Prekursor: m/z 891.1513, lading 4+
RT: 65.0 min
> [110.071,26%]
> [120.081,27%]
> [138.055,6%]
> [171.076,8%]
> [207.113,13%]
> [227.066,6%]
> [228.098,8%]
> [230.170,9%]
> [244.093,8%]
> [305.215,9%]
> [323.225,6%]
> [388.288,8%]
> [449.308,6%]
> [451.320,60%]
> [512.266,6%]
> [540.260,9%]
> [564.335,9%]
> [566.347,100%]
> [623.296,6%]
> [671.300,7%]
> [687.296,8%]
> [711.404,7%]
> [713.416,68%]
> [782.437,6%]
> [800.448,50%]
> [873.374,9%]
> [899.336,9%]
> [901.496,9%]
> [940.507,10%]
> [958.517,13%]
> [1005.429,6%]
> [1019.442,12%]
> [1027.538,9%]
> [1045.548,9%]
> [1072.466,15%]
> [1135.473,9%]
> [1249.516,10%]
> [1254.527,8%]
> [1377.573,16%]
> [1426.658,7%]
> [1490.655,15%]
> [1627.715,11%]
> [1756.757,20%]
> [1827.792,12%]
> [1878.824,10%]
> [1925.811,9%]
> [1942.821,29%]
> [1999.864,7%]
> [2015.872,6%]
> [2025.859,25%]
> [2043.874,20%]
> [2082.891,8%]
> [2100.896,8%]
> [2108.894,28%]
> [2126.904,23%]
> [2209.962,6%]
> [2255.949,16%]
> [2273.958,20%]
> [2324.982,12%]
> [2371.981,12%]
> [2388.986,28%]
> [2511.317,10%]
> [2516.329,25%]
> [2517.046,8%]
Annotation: 451.32 (y1+ +K[TMTpro]), 566.35 (y2+ +D), 713.42 (y3+ +F), 800.45 (y4+ +S), 901.50 (y5+ +T), 958.52 (y6+ +G), 1045.55 (y7+ +S), 540.26 (b5+), 687.30 (b6+ +M[Oxidation]), 873.37 (b7+ +W), 1135.47 (b9+ +FD), 1249.52 (b10+ +N), 1377.57 (b11+ +Q), 1490.66 (b12+ +I), 1627.72 (b13+ +H), 1756.76 (b14+ +E), 1827.79 (b15+ +A), 1942.82 (b16+ +D), 2043.87 (b17+ +T), 2273.96 (b19+ +TE), 2388.99 (b20+ +D), 2517.05 (b21+ +Q), 782.44 (y4-H2O+), 940.51 (y6-H2O+), 1027.54 (y7-H2O+), 623.30 (b6-CH4SO+), 1426.66 (b12-CH4SO+), 1878.82 (b16-CH4SO+), 1925.81 (b16-NH3+), 2025.86 (b17-H2O+), 2126.90 (b18-H2O+), 2209.96 (b19-CH4SO+), 2255.95 (b19-H2O+), 2324.98 (b20-CH4SO+), 512.27 (a5+), 2015.87 (a17+), 244.09 (internal-DQ), 110.07 (immonium H), 120.08 (immonium F), 305.22 (intact tag)
Best match: MTVAHM[Oxidation]WFDNQIHEADTTEDQSGTSFDK[TMTpro]
Estimated confidence: 65%
Other candidates: MTVAHMW[Oxidation]FDNQIHEADTTEDQSGTSFDK[TMTpro] (30%)
From protein: Sodium/potassium-transporting ATPase subunit alpha-3 (Atp1a3, P06687)
Location: 376-403
Precursor neutral mass: 3560.576 Da

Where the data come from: The sample was sourced from Rattus norvegicus. The sample: material: hippocampus; time: young adult (8 weeks old at start); tmt mix: ethanol gavage and water gavage rats; fraction: 16. The peptides come from proteins digested with trypsin. The data come from Q Exactive HF.